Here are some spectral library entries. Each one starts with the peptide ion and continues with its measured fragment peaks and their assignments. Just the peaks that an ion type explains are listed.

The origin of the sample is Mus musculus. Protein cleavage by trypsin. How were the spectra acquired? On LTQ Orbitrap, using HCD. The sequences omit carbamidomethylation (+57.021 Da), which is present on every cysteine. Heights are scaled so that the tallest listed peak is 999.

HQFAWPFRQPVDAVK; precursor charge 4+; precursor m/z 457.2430
110.071 283 imm H
120.081 268 imm F
129.102 220 y(1)-H2O
130.086 159 y(1)-NH3
147.113 272 y(1)
159.092 999 imm W
246.181 66 y(2)
249.099 79 b(2)-NH3
266.125 249 b(2)
317.219 61 y(3)
347.171 72 int. QFA
386.222 59 y(10)+++
395.182 191 b(3)-H2O
401.229 75 int. PFR
413.193 245 b(3)
432.245 70 y(4)
484.230 419 b(4)
529.289 73 int. PFRQ
530.301 71 y(9)++
578.828 363 y(10)++
Certainty: 99%